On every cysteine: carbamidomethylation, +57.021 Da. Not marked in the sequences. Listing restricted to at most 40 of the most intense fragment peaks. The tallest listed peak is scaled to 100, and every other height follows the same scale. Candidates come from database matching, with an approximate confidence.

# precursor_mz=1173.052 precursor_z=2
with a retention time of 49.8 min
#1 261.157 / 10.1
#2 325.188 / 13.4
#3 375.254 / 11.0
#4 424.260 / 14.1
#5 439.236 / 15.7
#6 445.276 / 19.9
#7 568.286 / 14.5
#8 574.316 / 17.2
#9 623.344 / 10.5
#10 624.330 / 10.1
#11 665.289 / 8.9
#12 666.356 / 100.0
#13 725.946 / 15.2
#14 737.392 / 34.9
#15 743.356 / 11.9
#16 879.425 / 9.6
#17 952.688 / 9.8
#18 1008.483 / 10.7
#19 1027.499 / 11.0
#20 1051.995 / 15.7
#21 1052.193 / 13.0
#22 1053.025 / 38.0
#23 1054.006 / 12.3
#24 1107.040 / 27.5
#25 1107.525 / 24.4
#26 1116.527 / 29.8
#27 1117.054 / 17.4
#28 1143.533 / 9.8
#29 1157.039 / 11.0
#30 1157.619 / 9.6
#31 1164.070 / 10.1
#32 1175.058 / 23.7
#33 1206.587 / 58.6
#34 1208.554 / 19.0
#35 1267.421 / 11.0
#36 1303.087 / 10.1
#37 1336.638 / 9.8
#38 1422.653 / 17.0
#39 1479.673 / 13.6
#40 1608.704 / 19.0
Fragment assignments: [(261.157, "y3 +GGK"), (445.276, "y5 +AL"), (574.316, "y6 +E"), (1206.587, "y11"), (1422.653, "y13 +SE"), (1479.673, "y14 +G"), (1608.704, "y15 +E"), (1051.995, "y20++"), (439.236, "b4"), (666.356, "b6 +QV"), (737.392, "b7 +A"), (1107.040, "y21-H2O++"), (1107.525, "y21-NH3++"), (1164.070, "prec-H2O++"), (325.188, "internal-QPV"), (624.330, "internal-PVQVAE")]
Leading candidate: [Carbamyl]-AQPVQVAEGSEPDSFWEALGGK (prob. 40%)

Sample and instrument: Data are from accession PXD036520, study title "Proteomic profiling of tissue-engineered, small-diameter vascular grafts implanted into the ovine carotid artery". Organism: Ovis aries. Enzyme: trypsin. Mass spectrometer: timsTOF Pro.